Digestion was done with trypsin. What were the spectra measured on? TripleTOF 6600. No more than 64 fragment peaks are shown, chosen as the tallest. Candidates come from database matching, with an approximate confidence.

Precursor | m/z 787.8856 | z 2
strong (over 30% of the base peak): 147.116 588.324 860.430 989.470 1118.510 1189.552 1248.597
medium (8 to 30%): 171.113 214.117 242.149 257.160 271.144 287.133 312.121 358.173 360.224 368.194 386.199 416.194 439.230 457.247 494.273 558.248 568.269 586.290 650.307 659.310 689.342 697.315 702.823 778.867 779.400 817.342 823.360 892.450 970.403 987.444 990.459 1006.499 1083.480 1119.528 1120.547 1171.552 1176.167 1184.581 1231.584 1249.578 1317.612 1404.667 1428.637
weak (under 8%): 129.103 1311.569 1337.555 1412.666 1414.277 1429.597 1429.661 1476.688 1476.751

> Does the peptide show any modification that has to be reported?
No modification to report.

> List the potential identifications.
VASQAEEGNTPMNVK
ID confidence: high

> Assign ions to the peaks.
360.22 (y3); 588.32 (y5); 860.43 (y8); 989.47 (y9); 1118.51 (y10); 1189.55 (y11); 1317.61 (y12); 659.31 (y12 2+); 1404.67 (y13); 702.82 (y13 2+); 171.11 (b2); 386.20 (b4); 457.25 (b5); 586.29 (b6); 987.44 (b10); 1428.64 (b14); 129.10 (y1-H2O); 1171.55 (y11-H2O); 650.31 (y12-H2O 2+); 368.19 (b4-H2O); 439.23 (b5-H2O); 568.27 (b6-H2O); 697.32 (b7-H2O); 970.40 (b10-NH3); 1311.57 (b13-H2O); 778.87 (precursor-H2O 2+); 214.12 (internal NV); 287.13 (internal ASQ); 358.17 (internal ASQA)

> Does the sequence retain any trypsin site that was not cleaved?
Zero missed sites.

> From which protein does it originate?
Metal-nicotianamine transporter like (CEY00_Acc33643, A0A2R6R5K3), residues 119 to 133.

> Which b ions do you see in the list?
b2, b4, b5, b6, b10 and b14.

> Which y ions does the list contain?
y3, y5, y8, y9, y10, y11, y12 and y13.